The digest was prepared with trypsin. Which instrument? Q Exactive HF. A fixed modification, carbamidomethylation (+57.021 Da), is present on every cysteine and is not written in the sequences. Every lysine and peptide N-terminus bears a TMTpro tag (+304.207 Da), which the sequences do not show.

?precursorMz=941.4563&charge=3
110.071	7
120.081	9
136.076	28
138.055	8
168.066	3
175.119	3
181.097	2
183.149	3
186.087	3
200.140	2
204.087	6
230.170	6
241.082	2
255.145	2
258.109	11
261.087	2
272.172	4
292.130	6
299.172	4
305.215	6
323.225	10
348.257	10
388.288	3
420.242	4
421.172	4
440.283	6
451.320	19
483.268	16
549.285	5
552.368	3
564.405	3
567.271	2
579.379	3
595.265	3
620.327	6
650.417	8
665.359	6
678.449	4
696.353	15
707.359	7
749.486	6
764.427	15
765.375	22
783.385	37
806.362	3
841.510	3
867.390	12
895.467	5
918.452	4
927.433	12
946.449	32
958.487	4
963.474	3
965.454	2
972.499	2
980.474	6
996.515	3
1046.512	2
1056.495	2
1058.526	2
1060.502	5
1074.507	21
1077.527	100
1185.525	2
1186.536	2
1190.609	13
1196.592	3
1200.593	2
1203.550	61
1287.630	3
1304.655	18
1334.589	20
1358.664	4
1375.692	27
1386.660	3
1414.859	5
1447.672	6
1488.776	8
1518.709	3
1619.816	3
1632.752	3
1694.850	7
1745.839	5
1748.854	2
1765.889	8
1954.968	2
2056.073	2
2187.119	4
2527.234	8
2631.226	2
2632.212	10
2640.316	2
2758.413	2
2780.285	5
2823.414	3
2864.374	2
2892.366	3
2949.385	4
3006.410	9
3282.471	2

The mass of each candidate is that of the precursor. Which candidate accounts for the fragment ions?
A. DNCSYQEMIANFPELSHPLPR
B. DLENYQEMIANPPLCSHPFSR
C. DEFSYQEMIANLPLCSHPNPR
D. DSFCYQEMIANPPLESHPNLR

Best fit: C
How many b and y ions match? 3 for A, 3 for B, 26 for C and 3 for D.

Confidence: secure, 99%
Fragment ions: {"1077.527": "y9", "1203.550": "b7", "783.385": "b4", "946.449": "b5", "136.076": "Imm-Y", "1375.692": "y12", "765.375": "b4-H2O", "1074.507": "b6", "1334.589": "b8", "1304.655": "y11", "483.268": "y4", "696.353": "b3", "1190.609": "y10", "867.390": "y7", "258.109": "int. QE", "120.081": "Imm-F", "1488.776": "y13", "110.071": "Imm-H", "707.359": "y6", "980.474": "y8", "292.130": "int. YQ", "1447.672": "b9", "620.327": "y5", "305.215": "cleaved tag", "1060.502": "y9-NH3", "549.285": "b2", "1745.839": "b12", "1358.664": "y12-NH3", "272.172": "y2", "420.242": "b1", "918.452": "a5", "421.172": "int. YQE", "299.172": "int. IAN", "175.119": "y1", "186.087": "int. AN", "1619.816": "y14", "595.265": "int. PLCSH", "1287.630": "y11-NH3", "1518.709": "b10", "1632.752": "b11", "1056.495": "b6-H2O", "2631.226": "b20-NH3", "1046.512": "a6", "1748.854": "y15", "255.145": "y2-NH3"}